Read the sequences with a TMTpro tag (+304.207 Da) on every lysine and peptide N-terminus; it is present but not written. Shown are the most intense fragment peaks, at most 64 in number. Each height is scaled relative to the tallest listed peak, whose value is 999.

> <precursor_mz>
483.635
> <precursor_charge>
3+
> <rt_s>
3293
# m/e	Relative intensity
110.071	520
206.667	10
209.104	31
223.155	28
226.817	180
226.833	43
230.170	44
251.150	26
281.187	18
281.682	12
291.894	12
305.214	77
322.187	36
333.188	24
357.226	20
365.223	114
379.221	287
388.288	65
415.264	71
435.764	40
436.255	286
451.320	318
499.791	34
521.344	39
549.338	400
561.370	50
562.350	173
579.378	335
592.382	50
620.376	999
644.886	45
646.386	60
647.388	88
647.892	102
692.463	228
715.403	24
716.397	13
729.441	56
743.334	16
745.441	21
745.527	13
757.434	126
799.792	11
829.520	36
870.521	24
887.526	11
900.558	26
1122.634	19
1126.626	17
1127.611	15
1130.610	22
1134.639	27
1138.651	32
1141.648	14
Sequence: MIAHLQK
Match confidence: secure, 99%
Modifications: only the fixed ones | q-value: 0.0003 | Measured neutral mass: 1447.883 Da | Stretches of unproven order: none
Fragment assignments: b3 = 620.376 | imm H = 110.071 | b2 = 549.338 | y2 = 579.378 | y1 = 451.320 | b4(2+) = 379.221 | b1 = 436.255 | y3 = 692.463 | y2-17 = 562.350 | b4 = 757.434 | cleaved tag = 305.214 | y4(2+) = 415.264 | a4 = 729.441 | y2-18 = 561.370 | a3 = 592.382 | b5(2+) = 435.764 | a2 = 521.344 | y4 = 829.520 | int IAH = 322.187 | b6(2+) = 499.791 | int AH = 209.104 | int HL-28 = 223.155 | int HL = 251.150 | y5 = 900.558 | b5 = 870.521 | y2-17(2+) = 281.682

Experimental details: Digestion protease: trypsin. Note that the instrument was Orbitrap Fusion Lumos.